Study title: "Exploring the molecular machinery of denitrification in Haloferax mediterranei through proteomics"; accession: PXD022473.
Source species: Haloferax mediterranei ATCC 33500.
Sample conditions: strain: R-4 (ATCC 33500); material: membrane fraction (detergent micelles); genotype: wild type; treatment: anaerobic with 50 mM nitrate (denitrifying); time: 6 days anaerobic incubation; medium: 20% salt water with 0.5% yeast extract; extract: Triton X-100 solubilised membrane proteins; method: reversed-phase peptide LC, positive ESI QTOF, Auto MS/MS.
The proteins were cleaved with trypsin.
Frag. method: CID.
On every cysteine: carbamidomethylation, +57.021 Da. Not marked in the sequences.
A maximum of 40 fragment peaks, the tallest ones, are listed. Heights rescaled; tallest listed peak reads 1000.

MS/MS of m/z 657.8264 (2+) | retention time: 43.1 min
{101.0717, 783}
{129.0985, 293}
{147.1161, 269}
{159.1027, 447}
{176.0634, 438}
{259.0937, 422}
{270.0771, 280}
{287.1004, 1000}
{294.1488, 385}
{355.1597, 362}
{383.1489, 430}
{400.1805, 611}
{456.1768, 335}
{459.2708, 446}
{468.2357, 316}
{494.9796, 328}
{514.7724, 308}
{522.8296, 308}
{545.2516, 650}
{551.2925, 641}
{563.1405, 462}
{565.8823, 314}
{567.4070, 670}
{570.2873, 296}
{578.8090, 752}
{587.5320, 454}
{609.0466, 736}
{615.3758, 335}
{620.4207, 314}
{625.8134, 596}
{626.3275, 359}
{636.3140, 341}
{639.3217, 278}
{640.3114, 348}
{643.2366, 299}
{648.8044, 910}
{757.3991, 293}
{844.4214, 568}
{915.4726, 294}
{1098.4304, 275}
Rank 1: [+43.0058]-DQLASVHINM[+15.9949]K
Reliability: 80%
Other candidates: another sequence or form (confidence 20%)
Annotated peaks:
294.1488  y2 +M[+15.9949]K
757.3991  y6
844.4214  y7 +S
915.4726  y8 +A
514.7724  y9 2+ +L
578.8090  y10 2+ +Q
287.1004  b2 +[+43.0058]-DQ
400.1805  b3 +L
570.2873  y10-NH3 2+
270.0771  b2-NH3
383.1489  b3-NH3
639.3217  b6-H2O
101.0717  immonium Q